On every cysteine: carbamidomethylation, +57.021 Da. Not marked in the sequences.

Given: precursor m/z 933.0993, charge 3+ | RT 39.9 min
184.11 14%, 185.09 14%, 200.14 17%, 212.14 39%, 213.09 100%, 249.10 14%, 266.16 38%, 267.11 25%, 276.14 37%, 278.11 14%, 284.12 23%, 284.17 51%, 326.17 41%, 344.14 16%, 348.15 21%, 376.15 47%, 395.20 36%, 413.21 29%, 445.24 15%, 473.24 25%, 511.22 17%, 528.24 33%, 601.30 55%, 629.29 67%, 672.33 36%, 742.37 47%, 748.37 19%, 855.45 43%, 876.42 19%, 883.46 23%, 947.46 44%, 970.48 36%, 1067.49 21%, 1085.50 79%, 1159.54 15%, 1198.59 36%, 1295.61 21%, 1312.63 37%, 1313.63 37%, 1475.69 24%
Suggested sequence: M[Oxidation]KPDLFQAPDYYNLDDLLTDEHK
Confidence in the match: very strong, 99%
Modified residues: oxidation on M1; Chemical formula: C125H185N29O42S; Mass error: -6.9 ppm; From protein: glutaryl-CoA dehydrogenase (ETF) (Fjoh_1290, A5FKE5); Protein's organism: Flavobacterium johnsoniae
Assignments: [(185.09, "internal PD-CO"), (212.14, "b2-CH4SO"), (213.09, "internal PD"), (249.10, "internal EH-H2O"), (266.16, "y2-H2O"), (267.11, "internal EH"), (276.14, "b2"), (278.11, "internal YN"), (284.12, "internal APD"), (284.17, "y2"), (326.17, "internal PDL"), (344.14, "internal LDD"), (376.15, "internal PDY"), (395.20, "y3-H2O"), (413.21, "y3"), (473.24, "internal PDLF"), (511.22, "y4-NH3"), (528.24, "y4"), (601.30, "b5"), (629.29, "y5"), (672.33, "internal PDLFQA"), (742.37, "y6"), (748.37, "b6"), (855.45, "y7"), (876.42, "b7"), (883.46, "b8-CH4SO"), (947.46, "b8"), (970.48, "y8"), (1067.49, "y9-H2O"), (1085.50, "y9"), (1159.54, "b10"), (1198.59, "y10"), (1295.61, "y11-NH3"), (1312.63, "y11"), (1313.63, "y11 isotope"), (1475.69, "y12")]

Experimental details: The analysed material came from Flavobacterium johnsoniae UW101. Recorded for this sample: strain: UW101; material: soluble fraction; extract: SDS-PAGE gel bands, trypsin digest. Protease used: trypsin. Instrument used: Orbitrap Fusion Lumos.